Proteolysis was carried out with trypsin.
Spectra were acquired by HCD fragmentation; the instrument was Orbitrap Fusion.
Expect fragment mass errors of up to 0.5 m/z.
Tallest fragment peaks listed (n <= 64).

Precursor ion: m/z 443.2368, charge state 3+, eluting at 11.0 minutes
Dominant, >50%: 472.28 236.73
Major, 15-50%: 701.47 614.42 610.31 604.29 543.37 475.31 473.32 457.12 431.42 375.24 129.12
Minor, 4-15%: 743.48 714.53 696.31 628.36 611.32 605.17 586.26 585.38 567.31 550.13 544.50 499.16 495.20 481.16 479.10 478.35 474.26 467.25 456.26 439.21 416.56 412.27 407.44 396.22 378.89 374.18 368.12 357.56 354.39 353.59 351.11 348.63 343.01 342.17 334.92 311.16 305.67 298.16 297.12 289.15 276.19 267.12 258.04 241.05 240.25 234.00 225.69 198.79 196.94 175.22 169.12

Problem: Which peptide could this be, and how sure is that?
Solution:
#1 EKGAAQEAAPVTR, 99%

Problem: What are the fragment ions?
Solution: 175.22 is y1, 236.73 is y4^2+, 241.05 is b2-NH3, 258.04 is b2 or y2-H2O, 276.19 is y2, 297.12 is b3-H2O, 298.16 is b3-NH3, 368.12 is b4-H2O, 375.24 is y3, 439.21 is b5-H2O, 457.12 is b5, 472.28 is y4, 473.32 is y4 isotope, 543.37 is y5, 544.50 is y5 isotope, 567.31 is b6-H2O, 585.38 is b6, 614.42 is y6, 696.31 is b7-H2O, 714.53 is b7, 743.48 is y7

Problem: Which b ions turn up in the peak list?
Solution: b5, b6 and b7.

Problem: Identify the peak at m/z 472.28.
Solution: m/z 472.28, ion y4, the last 4 residues (PVTR), charge 1+.